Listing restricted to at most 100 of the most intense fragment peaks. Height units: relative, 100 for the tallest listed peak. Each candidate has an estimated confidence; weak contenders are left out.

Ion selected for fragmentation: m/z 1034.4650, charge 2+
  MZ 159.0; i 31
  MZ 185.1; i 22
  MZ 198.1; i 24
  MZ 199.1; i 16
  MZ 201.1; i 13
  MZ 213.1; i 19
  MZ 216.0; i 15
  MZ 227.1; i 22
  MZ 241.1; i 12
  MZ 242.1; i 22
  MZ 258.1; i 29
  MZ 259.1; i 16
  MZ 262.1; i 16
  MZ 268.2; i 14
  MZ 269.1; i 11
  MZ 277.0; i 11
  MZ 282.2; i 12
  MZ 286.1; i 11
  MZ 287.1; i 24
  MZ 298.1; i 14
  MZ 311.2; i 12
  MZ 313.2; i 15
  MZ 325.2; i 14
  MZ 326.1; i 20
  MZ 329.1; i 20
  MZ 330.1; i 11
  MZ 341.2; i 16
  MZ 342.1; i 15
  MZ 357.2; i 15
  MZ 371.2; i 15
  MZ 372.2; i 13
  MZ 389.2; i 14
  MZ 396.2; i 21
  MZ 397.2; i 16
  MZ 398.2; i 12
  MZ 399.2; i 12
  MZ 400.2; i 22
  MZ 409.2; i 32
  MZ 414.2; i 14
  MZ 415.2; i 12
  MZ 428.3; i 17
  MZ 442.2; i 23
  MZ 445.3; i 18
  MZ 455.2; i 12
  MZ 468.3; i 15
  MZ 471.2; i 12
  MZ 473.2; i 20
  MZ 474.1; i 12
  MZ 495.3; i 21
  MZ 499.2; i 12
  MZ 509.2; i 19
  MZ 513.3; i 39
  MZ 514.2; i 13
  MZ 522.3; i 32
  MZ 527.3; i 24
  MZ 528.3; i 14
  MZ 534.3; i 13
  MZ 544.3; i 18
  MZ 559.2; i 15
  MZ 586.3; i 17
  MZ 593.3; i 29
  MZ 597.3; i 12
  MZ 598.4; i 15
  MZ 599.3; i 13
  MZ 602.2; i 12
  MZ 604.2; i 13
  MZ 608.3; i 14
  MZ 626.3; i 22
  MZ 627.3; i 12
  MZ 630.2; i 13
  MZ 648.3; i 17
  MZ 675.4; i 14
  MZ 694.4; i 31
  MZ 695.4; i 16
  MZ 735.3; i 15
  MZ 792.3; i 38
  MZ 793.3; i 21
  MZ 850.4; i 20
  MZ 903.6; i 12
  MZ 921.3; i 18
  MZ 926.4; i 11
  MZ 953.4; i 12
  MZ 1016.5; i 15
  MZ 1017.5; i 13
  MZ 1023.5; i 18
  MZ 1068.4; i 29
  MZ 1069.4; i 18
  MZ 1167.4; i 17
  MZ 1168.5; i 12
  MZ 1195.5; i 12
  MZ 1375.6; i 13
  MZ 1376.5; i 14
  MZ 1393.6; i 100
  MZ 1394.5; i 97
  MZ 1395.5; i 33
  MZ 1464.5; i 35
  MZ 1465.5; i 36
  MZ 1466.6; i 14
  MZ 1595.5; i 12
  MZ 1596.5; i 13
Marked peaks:
mz,ion
371.2,y(3)
534.3,y(4)
648.3,y(5)
735.3,y(6)
792.3,y(7)
921.3,y(8)
1068.4,y(9)
1167.4,y(10)
1393.6,y(12)
1464.5,y(13)
1595.5,y(14)
216.0,b(3)
287.1,b(4)
473.2,b(5)
604.2,b(6)
675.4,b(7)
630.2,y(5)-H2O
1375.6,y(12)-H2O
1376.5,y(12)-NH3
455.2,b(5)-H2O
159.0,immonium W
793.3,y(7) iso1
1069.4,y(9) iso1
1168.5,y(10) iso1
1394.5,y(12) iso1
1465.5,y(13) iso1
1596.5,y(14) iso1
Candidate: GSAAWMAPEVFEGSNYSEK[+8.0142]
ID confidence: high
Chemical formula: C85[13C]6H130N20[15N]2O31S | Theoretical neutral mass: 2066.9135 Da | Species: Homo sapiens | Precursor neutral mass: 2066.915 Da

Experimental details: The sample comes from Homo sapiens. Instrument for these spectra: Orbitrap Fusion. Expect fragment mass errors of up to 0.5 m/z.